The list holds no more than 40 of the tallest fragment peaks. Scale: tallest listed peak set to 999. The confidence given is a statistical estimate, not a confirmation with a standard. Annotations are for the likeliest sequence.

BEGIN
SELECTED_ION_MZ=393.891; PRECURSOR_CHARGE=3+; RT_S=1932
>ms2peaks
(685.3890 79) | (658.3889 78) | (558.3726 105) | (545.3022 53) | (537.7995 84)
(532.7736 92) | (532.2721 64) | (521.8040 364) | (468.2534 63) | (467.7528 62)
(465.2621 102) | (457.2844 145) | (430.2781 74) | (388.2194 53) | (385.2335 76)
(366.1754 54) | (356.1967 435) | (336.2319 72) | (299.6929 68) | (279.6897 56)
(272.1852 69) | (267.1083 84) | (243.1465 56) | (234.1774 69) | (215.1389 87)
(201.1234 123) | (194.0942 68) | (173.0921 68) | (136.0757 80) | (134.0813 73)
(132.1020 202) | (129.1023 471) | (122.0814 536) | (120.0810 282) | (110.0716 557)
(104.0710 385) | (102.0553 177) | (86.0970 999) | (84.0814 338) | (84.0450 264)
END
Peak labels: y1+ at 132.1020 | y7++ at 457.2844 | y8++ at 521.8040 | b2+ at 267.1083 | b3+ at 366.1754 | precursor-NH3+++ at 388.2194 | immonium E-H2O at 84.0450 | immonium L/I at 86.0970 | immonium E at 102.0553 | immonium H at 110.0716
Best candidate: HEVLERQRL
How sure: 95%
Close rivals: none close
Modifications: none
Formula: C50H86N18O15
Monoisotopic mass: 1178.6520 Da
Cleavages seen: 4 of 8
From protein: EvC complex member EVC (EVC, P57679)
Residues: 491-499
Organism: Homo sapiens
Precursor neutral mass: 1178.651 Da
Residues the ladder does not order: L4-R8

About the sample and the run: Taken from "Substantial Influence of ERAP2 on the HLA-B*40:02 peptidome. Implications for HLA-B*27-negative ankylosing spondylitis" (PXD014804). Sample origin: Homo sapiens. Sample details: strain: HMy2.C1R transfected with HLA-B*40:02; material: B lymphoblastoid cells; extract: HLA class I-bound peptides (W6/32 immunoaffinity, acid elution). There was no protease digestion in this experiment. The mass spectrometer used was Q Exactive, with HCD as the fragmentation method.